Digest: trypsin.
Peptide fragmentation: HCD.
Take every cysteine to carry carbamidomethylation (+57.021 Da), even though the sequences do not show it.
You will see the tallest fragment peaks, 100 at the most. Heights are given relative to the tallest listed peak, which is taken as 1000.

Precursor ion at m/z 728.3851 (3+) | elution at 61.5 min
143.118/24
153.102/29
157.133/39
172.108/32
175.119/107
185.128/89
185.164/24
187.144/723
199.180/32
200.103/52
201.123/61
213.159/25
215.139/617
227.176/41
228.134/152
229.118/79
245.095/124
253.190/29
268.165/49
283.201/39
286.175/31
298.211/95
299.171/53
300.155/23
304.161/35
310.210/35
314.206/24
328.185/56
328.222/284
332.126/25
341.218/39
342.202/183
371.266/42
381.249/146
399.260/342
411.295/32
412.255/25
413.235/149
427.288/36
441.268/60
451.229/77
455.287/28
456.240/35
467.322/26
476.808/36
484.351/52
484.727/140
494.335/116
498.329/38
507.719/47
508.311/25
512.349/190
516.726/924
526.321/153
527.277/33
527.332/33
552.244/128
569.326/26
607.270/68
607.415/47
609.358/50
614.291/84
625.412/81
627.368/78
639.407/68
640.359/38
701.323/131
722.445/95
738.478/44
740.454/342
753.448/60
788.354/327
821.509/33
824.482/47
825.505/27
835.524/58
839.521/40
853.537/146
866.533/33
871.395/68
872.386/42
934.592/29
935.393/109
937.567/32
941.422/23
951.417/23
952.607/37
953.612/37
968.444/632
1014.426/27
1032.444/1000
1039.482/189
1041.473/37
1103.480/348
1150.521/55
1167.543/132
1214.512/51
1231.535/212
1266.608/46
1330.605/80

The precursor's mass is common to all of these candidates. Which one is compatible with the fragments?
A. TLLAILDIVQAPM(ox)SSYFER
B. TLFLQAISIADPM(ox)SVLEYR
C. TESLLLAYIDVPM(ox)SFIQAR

A, sequence TLLAILDIVQAPM(ox)SSYFER. Compare the matched b and y ions: 19 for A, 2 for B and 1 for C.

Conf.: 99%
Ion assignments:
157.133 → int(LA-CO)
172.108 → int(QA-CO)
175.119 → y1
185.128 → int(LA)
185.164 → int(IV-CO)
187.144 → a2
199.180 → int(LL-CO)
200.103 → int(QA)
201.123 → int(LD-CO)
213.159 → int(IV)
215.139 → b2
227.176 → int(LL)
228.134 → int(VQ)
229.118 → int(LD)
245.095 → int(PM(ox))
298.211 → int(LLA)
299.171 → int(VQA)
304.161 → y2
310.210 → b3-H2O
328.185 → int(DIV)
328.222 → b3
332.126 → int(PM(ox)S)
341.218 → int(IVQ)
342.202 → int(ILD)
371.266 → a4
381.249 → b4-H2O
399.260 → b4
411.295 → int(LLAI)
412.255 → int(IVQA)
413.235 → int(AILD)
441.268 → int(LDIV)
451.229 → y3
455.287 → int(ILDI)
484.727 → y8-CH4SO^2
494.335 → b5-H2O
507.719 → y8-H2O^2
516.726 → y8^2
552.244 → y9^2
607.270 → y10-H2O^2
607.415 → b6-H2O
614.291 → y4
701.323 → y5
722.445 → b7-H2O
740.454 → b7
788.354 → y6
835.524 → b8-H2O
853.537 → b8
871.395 → y7-CH4SO
934.592 → b9-H2O
935.393 → y7
952.607 → b9
953.612 → b9+i
968.444 → y8-CH4SO
1014.426 → y8-H2O
1032.444 → y8
1039.482 → y9-CH4SO
1103.480 → y9
1167.543 → y10-CH4SO
1214.512 → y10-NH3
1231.535 → y10
1266.608 → y11-CH4SO
1330.605 → y11